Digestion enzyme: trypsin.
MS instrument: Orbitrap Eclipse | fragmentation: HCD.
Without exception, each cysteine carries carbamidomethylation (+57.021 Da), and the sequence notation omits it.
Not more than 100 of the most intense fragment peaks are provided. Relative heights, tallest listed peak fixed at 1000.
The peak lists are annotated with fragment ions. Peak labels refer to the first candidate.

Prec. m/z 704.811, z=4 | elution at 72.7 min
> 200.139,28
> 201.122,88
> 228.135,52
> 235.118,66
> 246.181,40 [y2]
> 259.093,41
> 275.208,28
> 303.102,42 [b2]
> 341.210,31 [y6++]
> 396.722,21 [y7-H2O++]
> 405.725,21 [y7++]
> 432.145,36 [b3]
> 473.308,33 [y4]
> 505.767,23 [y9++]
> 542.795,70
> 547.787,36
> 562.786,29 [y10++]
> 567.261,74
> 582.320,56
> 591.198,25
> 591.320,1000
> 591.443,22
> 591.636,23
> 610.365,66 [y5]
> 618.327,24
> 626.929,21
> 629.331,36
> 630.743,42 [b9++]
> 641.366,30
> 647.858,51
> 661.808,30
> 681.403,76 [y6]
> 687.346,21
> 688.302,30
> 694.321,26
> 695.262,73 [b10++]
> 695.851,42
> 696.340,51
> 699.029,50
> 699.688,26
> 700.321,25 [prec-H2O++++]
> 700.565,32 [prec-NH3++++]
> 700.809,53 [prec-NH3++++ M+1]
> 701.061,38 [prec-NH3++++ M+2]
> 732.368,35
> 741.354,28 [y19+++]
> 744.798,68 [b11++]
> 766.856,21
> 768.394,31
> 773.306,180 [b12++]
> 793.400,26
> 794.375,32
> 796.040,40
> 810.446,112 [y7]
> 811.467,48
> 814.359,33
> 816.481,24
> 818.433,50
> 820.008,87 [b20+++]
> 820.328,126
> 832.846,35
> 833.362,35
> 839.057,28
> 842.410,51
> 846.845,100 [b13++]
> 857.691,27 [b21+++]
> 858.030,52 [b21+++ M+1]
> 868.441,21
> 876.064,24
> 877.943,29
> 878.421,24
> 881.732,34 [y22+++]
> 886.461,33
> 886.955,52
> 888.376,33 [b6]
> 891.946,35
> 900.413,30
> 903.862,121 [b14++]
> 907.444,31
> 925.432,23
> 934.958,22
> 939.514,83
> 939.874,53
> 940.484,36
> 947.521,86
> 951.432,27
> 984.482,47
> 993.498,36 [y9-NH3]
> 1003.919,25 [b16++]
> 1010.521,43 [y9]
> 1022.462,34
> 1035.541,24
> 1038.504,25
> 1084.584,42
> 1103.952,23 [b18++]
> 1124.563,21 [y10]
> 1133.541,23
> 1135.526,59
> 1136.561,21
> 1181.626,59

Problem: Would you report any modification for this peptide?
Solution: The answer is yes: acetylation on the N-terminus.

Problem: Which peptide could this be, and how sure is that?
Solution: [Acetyl]-MEEYHRPCDEVGFNAEEAHNIVK
Certainty: 99%